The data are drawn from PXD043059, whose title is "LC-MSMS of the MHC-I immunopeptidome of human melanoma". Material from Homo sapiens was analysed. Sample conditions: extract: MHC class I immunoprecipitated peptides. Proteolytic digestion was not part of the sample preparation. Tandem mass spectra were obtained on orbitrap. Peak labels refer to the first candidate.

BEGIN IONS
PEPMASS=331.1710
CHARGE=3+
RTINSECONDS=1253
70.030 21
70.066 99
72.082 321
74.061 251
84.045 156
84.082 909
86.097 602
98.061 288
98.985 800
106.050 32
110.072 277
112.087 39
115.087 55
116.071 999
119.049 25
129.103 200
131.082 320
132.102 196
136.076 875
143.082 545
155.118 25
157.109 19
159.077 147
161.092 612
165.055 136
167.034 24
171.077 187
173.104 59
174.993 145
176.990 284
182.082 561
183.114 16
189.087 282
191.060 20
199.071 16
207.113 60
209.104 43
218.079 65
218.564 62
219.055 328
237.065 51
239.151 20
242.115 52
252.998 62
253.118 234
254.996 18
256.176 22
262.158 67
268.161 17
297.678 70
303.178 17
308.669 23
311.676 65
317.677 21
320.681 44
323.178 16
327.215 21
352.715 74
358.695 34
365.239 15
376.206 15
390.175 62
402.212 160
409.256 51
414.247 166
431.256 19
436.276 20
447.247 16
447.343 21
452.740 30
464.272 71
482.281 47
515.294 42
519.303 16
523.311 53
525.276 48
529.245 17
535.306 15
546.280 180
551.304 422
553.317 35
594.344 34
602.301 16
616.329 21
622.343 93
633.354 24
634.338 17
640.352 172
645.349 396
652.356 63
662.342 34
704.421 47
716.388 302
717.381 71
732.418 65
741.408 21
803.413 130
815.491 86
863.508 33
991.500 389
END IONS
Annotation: [(182.082, "y1 +Y"), (253.118, "y2 +A"), (390.175, "y3 +H"), (546.280, "y4 +R"), (645.349, "y5 +V"), (323.178, "y5²⁺"), (716.388, "y6 +A"), (358.695, "y6²⁺"), (803.413, "y7 +S"), (402.212, "y7²⁺"), (452.740, "y8²⁺ +T"), (189.087, "b2 +ST"), (529.245, "y4-NH3"), (171.077, "b2-H2O"), (161.092, "a2"), (991.500, "p"), (327.215, "int AVR"), (414.247, "int SAVR"), (464.272, "int AVRH"), (72.082, "Imm-V"), (74.061, "Imm-T"), (110.072, "Imm-H"), (112.087, "Imm-R-NH3"), (136.076, "Imm-Y")]
Candidate: STSAVRHAY [0.99]
Modified residues: none
Intensity explained: 39%
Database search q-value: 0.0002
Taxon: Homo sapiens